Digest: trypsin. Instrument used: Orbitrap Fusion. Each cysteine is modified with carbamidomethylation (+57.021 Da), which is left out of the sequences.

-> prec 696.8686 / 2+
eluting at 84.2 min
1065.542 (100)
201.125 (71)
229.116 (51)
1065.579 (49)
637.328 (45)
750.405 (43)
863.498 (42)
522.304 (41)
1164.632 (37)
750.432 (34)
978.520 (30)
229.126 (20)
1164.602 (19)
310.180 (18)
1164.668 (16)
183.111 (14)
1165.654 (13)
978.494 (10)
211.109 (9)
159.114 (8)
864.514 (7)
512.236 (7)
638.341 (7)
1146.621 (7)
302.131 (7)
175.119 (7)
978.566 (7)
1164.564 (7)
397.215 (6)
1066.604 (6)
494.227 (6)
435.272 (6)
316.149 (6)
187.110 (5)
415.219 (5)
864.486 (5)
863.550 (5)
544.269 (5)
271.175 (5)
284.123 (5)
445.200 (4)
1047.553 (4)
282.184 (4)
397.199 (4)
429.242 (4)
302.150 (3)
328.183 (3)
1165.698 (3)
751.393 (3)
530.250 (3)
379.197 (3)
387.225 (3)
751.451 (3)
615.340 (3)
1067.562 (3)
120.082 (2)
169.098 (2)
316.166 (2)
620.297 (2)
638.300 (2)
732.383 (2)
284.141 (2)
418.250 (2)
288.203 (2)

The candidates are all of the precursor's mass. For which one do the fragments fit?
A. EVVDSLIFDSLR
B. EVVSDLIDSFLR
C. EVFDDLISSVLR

Answer: B

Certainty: very strong
Labelled peaks: 120.082 (F immonium), 175.119 (y1), 201.125 (a2), 211.109 (b2-H2O), 229.116 (b2), 271.175 (y2-NH3), 288.203 (y2), 310.180 (b3-H2O), 316.149 (int(SDL)), 328.183 (b3), 387.225 (a4), 397.215 (b4-H2O), 415.219 (b4), 418.250 (y3-NH3), 435.272 (y3), 512.236 (b5-H2O), 522.304 (y4), 530.250 (b5), 620.297 (y5-NH3), 637.328 (y5), 750.405 (y6), 863.498 (y7), 978.520 (y8), 1047.553 (y9-H2O), 1065.542 (y9), 1146.621 (y10-H2O), 1164.632 (y10)